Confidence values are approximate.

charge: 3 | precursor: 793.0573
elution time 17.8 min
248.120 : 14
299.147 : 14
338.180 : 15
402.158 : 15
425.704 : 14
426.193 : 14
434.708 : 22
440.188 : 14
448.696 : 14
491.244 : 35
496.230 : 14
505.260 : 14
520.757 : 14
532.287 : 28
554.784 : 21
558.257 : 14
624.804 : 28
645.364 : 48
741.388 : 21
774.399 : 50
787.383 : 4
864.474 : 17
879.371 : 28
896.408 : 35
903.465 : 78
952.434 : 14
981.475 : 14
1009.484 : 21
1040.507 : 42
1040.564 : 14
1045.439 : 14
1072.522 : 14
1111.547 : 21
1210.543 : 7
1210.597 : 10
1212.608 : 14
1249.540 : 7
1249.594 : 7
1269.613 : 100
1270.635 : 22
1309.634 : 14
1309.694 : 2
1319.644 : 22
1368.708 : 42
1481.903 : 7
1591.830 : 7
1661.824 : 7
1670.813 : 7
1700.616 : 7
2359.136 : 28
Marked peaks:
338.180,internal SHL
402.158,b4
440.188,b8-NH3(2+)
448.696,b8(2+)
496.230,b9-H2O(2+)
520.757,y8(2+)
532.287,y4
554.784,b10(2+)
558.257,b5
624.804,b12-H2O(2+)
645.364,y5
741.388,y13(2+)
774.399,y6
787.383,prec-NH3(3+)
879.371,b8-NH3
896.408,b8
903.465,y7
1009.484,b9
1040.507,y8
1072.522,y19-H2O(2+)
1111.547,y9
1212.608,y10
1249.594,b12-NH3
1269.613,y11
1319.644,b13-H2O
1368.708,y12
Rank 1: QSADRNSHLVGTAHEELQQTR, probability 0.99
Mods: none
Chemical formula: C96H157N35O36
Precursor mass error: -1.3 ppm
Matched intensity: 69%
Bonds covered: 12 of 20
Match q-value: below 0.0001
Protein's organism: Cyprinus carpio
Measured neutral mass: 2376.150 Da

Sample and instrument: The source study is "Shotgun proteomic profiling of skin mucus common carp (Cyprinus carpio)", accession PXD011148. Organism of origin: Cyprinus carpio. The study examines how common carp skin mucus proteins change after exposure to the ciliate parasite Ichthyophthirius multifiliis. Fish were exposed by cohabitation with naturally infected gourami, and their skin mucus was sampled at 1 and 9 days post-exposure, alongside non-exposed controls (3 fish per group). Recorded for this sample: material: skin mucus; treatment: Ichthyophthirius multifiliis exposure by cohabitation; time: 9 days post-exposure; group: exposed 9 days. The enzyme used for digestion was trypsin. The instrument used was TripleTOF 5600.